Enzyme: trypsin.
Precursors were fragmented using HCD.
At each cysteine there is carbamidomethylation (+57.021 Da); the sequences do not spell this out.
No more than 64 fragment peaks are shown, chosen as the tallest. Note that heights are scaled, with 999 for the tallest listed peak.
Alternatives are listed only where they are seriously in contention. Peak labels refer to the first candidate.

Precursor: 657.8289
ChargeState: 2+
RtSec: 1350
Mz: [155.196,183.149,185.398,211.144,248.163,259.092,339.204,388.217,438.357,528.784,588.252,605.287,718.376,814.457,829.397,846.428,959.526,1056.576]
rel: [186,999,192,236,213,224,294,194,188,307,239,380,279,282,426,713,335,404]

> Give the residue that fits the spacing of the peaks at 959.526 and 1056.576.
Spacing 97.050 -> proline (P), residue mass 97.053.

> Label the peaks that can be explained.
248.163  y2
605.287  y5
718.376  y6
846.428  y7
959.526  y8
1056.576  y9
528.784  y9++
259.092  b2
588.252  y5-NH3
829.397  y7-NH3
183.149  int(PI-CO)
211.144  int(PI)
339.204  int(PIQ)

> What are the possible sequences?
- EEPIQINENTK, probability 99%

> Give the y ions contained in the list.
y2, y5, y6, y7, y8 and y9.

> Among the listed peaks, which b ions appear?
b2.

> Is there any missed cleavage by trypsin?
It has none.